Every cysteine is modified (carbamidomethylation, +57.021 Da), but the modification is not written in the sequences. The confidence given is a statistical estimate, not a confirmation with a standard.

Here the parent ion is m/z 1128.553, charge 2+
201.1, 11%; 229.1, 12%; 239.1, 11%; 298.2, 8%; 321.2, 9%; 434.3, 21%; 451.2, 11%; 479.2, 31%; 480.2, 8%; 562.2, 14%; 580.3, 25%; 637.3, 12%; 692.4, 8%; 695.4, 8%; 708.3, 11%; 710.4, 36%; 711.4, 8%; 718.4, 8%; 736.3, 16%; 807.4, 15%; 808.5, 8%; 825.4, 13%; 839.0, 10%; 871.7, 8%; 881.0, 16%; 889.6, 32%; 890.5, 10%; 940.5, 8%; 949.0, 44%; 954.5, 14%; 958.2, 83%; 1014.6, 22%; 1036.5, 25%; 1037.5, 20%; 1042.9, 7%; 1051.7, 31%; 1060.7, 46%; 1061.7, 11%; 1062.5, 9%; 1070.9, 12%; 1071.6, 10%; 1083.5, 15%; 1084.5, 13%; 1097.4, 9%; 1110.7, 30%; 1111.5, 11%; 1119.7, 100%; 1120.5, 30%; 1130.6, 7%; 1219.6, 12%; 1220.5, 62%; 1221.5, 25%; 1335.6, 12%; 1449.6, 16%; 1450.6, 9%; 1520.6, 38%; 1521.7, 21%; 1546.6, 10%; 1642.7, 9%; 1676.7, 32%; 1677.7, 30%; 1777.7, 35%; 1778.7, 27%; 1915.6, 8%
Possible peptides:
1. DLIHTGVANDHEEDFELR(+10)K(+8) (99%)
Elemental formula: C84[13C]12H148N22[15N]6O34; Protein: Transportin-3 (TNPO3, Q9Y5L0); Residues: 801-819; Protein's organism: Homo sapiens; Neutral mass: 2255.091 Da; Order taken from the database: D1-L2, F15-E16
Ions assigned:
201.1 → a2
229.1 → b2
321.2 → y2
434.3 → y3
451.2 → a4
479.2 → b4
480.2 → b4 iso1
562.2 → b5-H2O
580.3 → b5
637.3 → b6
692.4 → y5-H2O
708.3 → a7
710.4 → y5
711.4 → y5 iso1
718.4 → b7-H2O
736.3 → b7
807.4 → b8
808.5 → b8 iso1
825.4 → y6
839.0 → y14++
889.6 → y15++
949.0 → y16-H2O++
954.5 → y7
958.2 → y16++
1014.6 → y17++
1036.5 → b10
1037.5 → b10 iso1
1051.7 → b18++
1083.5 → y8
1084.5 → y8 iso1
1119.7 → precursor-H2O++
1120.5 → precursor-NH3++
1220.5 → y9
1221.5 → y9 iso1
1335.6 → y10
1449.6 → y11
1450.6 → y11 iso1
1520.6 → y12
1521.7 → y12 iso1
1546.6 → b14
1676.7 → y14
1677.7 → y14 iso1
1777.7 → y15
1778.7 → y15 iso1

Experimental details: Sample origin: Homo sapiens. Mass spectrometer used: Orbitrap Fusion. Low-resolution MS/MS; allow 0.5 m/z on fragment masses.